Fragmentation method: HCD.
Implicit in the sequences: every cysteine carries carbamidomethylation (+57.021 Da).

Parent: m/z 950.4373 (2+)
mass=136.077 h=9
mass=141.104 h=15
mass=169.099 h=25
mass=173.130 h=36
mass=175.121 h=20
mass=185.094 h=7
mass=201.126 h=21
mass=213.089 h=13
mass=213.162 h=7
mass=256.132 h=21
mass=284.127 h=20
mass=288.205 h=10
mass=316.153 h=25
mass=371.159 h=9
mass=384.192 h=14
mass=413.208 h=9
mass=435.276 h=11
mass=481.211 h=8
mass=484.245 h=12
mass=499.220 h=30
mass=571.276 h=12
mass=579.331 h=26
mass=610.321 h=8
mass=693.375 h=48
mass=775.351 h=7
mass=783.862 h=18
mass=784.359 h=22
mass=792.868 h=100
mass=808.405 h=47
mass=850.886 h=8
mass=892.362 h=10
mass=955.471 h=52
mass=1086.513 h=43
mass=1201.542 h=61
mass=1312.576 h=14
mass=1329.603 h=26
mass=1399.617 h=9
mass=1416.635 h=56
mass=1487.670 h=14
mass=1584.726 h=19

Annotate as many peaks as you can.
175.12 → y_1
288.21 → y_2
435.28 → y_3
579.33 → y_5
693.38 → y_6
808.41 → y_7
955.47 → y_8
1086.51 → y_9
1201.54 → y_10
1329.60 → y_11
1416.64 → y_12
1487.67 → y_13
1584.73 → y_14
792.87 → y_14^2+
201.13 → b_2
316.15 → b_3
413.21 → b_4
484.25 → b_5
571.28 → b_6
1312.58 → y_11-NH3
1399.62 → y_12-NH3
783.86 → y_14-H2O^2+
784.36 → y_14-NH3^2+
173.13 → a_2
141.10 → int(PA-CO)
169.10 → int(PA)
185.09 → int(DP-CO)
213.09 → int(DP)
256.13 → int(PAS)
284.13 → int(DPA)
371.16 → int(DPAS)
384.19 → int(PASQ)
499.22 → int(PASQD)

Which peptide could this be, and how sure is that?
SLDPASQDMFDNGSFLR (prob. 0.99)

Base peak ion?
The peak at m/z 792.868 is assigned to y_14^2+, which represents the last 14 residues (PASQDMFDNGSFLR), charge 2+.

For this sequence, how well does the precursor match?
The error is +6.9 ppm relative to the theoretical m/z of 950.4307.

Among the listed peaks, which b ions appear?
b2, b3, b4, b5 and b6.